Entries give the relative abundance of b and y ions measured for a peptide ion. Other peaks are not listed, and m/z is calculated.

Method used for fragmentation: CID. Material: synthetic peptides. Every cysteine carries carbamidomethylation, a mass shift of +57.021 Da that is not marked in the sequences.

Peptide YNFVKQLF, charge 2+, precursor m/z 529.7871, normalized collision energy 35
166.086 : 35 "y1";
278.114 : 44 "b2";
279.170 : 15 "y2";
326.676 : 5 "b5²⁺";
390.706 : 7 "b6²⁺";
391.234 : 8 "y6²⁺";
407.229 : 4 "y3";
425.182 : 35 "b3";
447.248 : 41 "b7²⁺";
448.255 : 5 "y7²⁺";
535.324 : 11 "y4";
634.392 : 41 "y5";
652.345 : 3 "b5";
780.404 : 19 "b6";
781.461 : 72 "y6";
893.488 : 100 "b7";
895.504 : 4 "y7"

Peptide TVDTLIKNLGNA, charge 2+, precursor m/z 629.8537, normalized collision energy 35
201.123 : 5 "b2";
204.098 : 3 "y2";
261.119 : 8 "y3";
316.150 : 7 "b3";
374.203 : 3 "y4";
386.234 : 1 "b7²⁺";
417.198 : 7 "b4";
443.256 : 6 "b8²⁺";
472.282 : 2 "y9²⁺";
488.246 : 9 "y5";
499.798 : 12 "b9²⁺";
528.308 : 9 "b10²⁺";
529.796 : 3 "y10²⁺";
530.282 : 47 "b5";
579.330 : 7 "y11²⁺";
585.330 : 62 "b11²⁺";
616.341 : 46 "y6";
643.366 : 16 "b6";
729.425 : 100 "y7";
771.461 : 6 "b7";
842.509 : 14 "y8";
885.504 : 6 "b8";
943.557 : 9 "y9";
998.588 : 34 "b9";
1055.609 : 16 "b10";
1058.584 : 30 "y10"

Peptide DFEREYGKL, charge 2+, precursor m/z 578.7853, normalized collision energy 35
260.197 : 13 "y2";
263.103 : 11 "b2";
317.218 : 10 "y3";
383.216 : 8 "y6²⁺";
392.145 : 5 "b3";
447.738 : 13 "y7²⁺";
449.190 : 3 "b7²⁺";
480.282 : 25 "y4";
513.238 : 35 "b8²⁺";
521.272 : 81 "y8²⁺";
548.246 : 11 "b4";
609.324 : 2 "y5";
677.289 : 50 "b5";
765.425 : 10 "y6";
840.352 : 72 "b6";
894.468 : 8 "y7";
897.374 : 100 "b7";
1025.469 : 19 "b8"

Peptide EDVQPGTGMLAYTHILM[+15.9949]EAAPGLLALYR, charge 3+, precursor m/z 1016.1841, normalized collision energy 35
338.182 : 2 "y2";
344.145 : 2 "b3";
451.266 : 2 "y3";
472.204 : 6 "b4";
522.303 : 5 "y4";
635.388 : 4 "y5";
717.395 : 1 "y13²⁺";
727.326 : 2 "b7";
748.472 : 2 "y6";
805.493 : 3 "y7";
807.385 : 1 "b15²⁺";
842.466 : 2 "y15²⁺";
863.927 : 4 "b16²⁺";
892.990 : 2 "y16²⁺";
902.546 : 85 "y8";
937.445 : 6 "b17²⁺";
973.583 : 24 "y9";
974.522 : 14 "y17²⁺";
1001.966 : 5 "b18²⁺";
1037.485 : 9 "b19²⁺";
1044.620 : 12 "y10";
1073.003 : 45 "b20²⁺";
1121.530 : 7 "b21²⁺";
1132.103 : 2 "y20²⁺";
1150.040 : 1 "b22²⁺";
1160.613 : 11 "y21²⁺";
1173.663 : 11 "y11";
1206.582 : 2 "b23²⁺";
1211.137 : 2 "y22²⁺";
1239.648 : 3 "y23²⁺";
1263.124 : 3 "b24²⁺";
1288.174 : 100 "y24²⁺";
1298.643 : 3 "b25²⁺";
1352.203 : 3 "y25²⁺";
1355.185 : 3 "b26²⁺";
1363.620 : 2 "b13";
1401.738 : 1 "y26²⁺";
1436.717 : 2 "b27²⁺";
1726.847 : 1 "b16"

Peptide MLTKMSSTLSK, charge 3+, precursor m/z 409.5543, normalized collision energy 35
245.132 : 9 "b2";
347.229 : 2 "y3";
390.193 : 5 "b7²⁺";
441.242 : 3 "y8²⁺";
448.277 : 2 "y4";
474.274 : 3 "b4";
491.766 : 100 "y9²⁺";
535.309 : 3 "y5";
540.775 : 2 "b10²⁺";
548.308 : 88 "y10²⁺";
622.341 : 2 "y6";
753.381 : 4 "y7"

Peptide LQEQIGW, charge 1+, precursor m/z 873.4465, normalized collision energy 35
371.193 : 10 "b3";
375.203 : 5 "y3";
499.251 : 31 "b4";
503.261 : 6 "y4";
612.335 : 100 "b5";
632.304 : 15 "y5";
669.357 : 54 "b6";
760.362 : 4 "y6"

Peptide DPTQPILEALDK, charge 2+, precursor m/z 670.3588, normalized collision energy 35
213.087 : 1 "b2";
314.135 : 5 "b3";
442.193 : 20 "b4";
446.261 : 4 "y4";
449.766 : 2 "y8²⁺";
564.319 : 4 "y10²⁺";
575.304 : 3 "y5";
612.845 : 4 "y11²⁺";
652.330 : 6 "b6";
688.388 : 3 "y6";
765.414 : 2 "b7";
801.472 : 2 "y7";
894.457 : 2 "b8";
898.524 : 100 "y8";
1026.583 : 8 "y9";
1078.578 : 2 "b10";
1127.631 : 4 "y10";
1193.605 : 2 "b11"

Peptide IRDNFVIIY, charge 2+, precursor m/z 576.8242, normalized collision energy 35
182.081 : 7 "y1";
295.165 : 24 "y2";
373.203 : 2 "b6²⁺";
408.249 : 5 "y3";
429.745 : 36 "b7²⁺";
486.287 : 100 "b8²⁺";
507.318 : 2 "y4";
646.331 : 3 "b5";
745.399 : 14 "b6";
858.483 : 73 "b7";
971.567 : 23 "b8"

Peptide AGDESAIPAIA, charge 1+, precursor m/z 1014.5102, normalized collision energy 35
371.229 : 12 "y4";
373.135 : 2 "b4";
460.167 : 1 "b5";
484.313 : 3 "y5";
531.205 : 9 "b6";
555.350 : 2 "y6";
642.382 : 2 "y7";
644.289 : 89 "b7";
741.341 : 4 "b8";
812.378 : 19 "b9";
925.463 : 100 "b10";
943.473 : 2 "y10"